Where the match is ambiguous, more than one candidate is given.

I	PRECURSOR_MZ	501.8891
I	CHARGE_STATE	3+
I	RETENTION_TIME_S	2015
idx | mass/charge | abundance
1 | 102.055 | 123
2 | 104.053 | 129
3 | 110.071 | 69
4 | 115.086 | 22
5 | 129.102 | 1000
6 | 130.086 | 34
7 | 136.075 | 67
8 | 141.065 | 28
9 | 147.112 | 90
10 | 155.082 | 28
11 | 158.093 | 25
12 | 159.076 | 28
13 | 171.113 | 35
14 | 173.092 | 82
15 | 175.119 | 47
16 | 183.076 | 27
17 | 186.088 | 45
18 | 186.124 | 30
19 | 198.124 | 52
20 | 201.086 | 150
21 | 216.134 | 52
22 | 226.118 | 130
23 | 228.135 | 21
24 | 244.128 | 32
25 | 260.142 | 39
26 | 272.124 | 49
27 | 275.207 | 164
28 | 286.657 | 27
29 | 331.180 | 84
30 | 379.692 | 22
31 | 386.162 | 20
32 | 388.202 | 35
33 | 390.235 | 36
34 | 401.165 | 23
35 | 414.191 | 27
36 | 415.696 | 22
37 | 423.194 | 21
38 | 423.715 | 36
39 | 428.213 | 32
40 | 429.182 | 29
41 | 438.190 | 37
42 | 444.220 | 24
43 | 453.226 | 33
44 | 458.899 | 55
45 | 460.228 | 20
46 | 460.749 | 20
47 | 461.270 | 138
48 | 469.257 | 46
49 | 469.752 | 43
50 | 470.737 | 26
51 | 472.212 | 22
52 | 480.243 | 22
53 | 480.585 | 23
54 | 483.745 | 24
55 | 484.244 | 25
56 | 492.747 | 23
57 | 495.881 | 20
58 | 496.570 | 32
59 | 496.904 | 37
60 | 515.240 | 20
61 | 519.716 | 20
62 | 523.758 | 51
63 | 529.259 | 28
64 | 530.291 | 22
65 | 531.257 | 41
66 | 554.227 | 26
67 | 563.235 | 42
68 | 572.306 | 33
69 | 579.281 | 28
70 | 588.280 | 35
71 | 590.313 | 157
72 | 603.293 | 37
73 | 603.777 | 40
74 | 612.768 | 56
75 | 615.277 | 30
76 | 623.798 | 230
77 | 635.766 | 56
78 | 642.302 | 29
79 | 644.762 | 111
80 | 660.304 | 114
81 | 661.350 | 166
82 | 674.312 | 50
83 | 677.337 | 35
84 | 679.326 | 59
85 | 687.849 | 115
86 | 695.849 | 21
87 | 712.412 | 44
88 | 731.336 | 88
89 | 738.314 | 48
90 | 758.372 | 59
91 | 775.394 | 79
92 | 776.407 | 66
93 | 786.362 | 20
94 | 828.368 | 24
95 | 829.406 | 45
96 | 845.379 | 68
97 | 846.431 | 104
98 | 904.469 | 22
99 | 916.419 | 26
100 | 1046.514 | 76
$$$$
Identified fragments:
- y1 +R, 175.119
- y6, 738.314
- y7++ +H, 438.190
- y8++ +Y, 519.716
- y9++ +S, 563.235
- y10++ +Y, 644.762
- b2 +SK, 216.134
- y1-NH3, 158.093
- y4-CH4SO, 444.220
- y6-CH4SO, 674.312
- y7-H2O++, 429.182
- y9-H2O++, 554.227
- y10-CH4SO++, 612.768
- y10-H2O++, 635.766
- b2-H2O, 198.124
- precursor-H2O+++, 495.881
- imm. E, 102.055
- imm. M, 104.053
- imm. H, 110.071
- imm. Y, 136.075
Best match: SKYSYHTEAM(ox)DR, 0.90
PTMs: oxidation on M10
Chemical formula: C63H94N18O23S
Monoisotopic mass: 1502.6460 Da
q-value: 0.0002
Precursor neutral mass: 1502.645 Da
Order not shown by the fragments: S1-K2, T7-D11

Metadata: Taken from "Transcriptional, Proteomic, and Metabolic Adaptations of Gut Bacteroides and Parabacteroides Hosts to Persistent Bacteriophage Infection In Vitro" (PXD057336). The digesting enzyme was trypsin. Fragment spectra were generated by HCD and measured on Orbitrap Exploris 480.